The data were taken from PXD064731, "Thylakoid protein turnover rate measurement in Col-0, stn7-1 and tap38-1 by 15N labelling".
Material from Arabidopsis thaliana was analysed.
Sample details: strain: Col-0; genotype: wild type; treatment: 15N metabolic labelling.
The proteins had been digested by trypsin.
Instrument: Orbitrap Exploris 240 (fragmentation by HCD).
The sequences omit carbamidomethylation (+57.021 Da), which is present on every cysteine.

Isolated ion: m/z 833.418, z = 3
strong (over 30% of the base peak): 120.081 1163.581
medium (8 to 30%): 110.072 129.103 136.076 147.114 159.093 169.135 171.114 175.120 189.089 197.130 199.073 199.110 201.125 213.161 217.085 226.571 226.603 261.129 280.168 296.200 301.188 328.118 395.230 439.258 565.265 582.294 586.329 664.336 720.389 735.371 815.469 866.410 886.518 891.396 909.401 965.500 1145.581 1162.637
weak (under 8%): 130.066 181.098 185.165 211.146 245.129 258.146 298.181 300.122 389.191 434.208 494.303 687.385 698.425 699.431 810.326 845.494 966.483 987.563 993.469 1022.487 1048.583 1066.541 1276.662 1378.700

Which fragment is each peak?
{"120.08": "Imm-F", "171.11": "int. AV", "175.12": "y1+", "181.10": "int. PT-H2O", "189.09": "a2+", "199.07": "b2-H2O+", "199.11": "int. PT", "201.13": "int. VT", "211.15": "int. IP", "213.16": "int. VI", "217.09": "b2+", "245.13": "y2-NH3+", "258.15": "int. AVS", "280.17": "int. PTV-H2O", "298.18": "int. PTV", "328.12": "b3-H2O+", "389.19": "int. MAVS", "565.27": "y5+", "582.29": "y11++", "664.34": "y6+", "735.37": "y7+", "810.33": "b7+", "866.41": "y8+", "891.40": "b8-H2O+", "909.40": "b8+", "965.50": "y9+", "1022.49": "b9+", "1066.54": "y10+", "1145.58": "y11-H2O+", "1163.58": "y11+", "1276.66": "y12+"}

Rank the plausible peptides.
1) DTESTEFVIVTIPTVMAVSESSR 0.99

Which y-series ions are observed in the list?
y1, y5, y6, y7, y8, y9, y10, y11 and y12.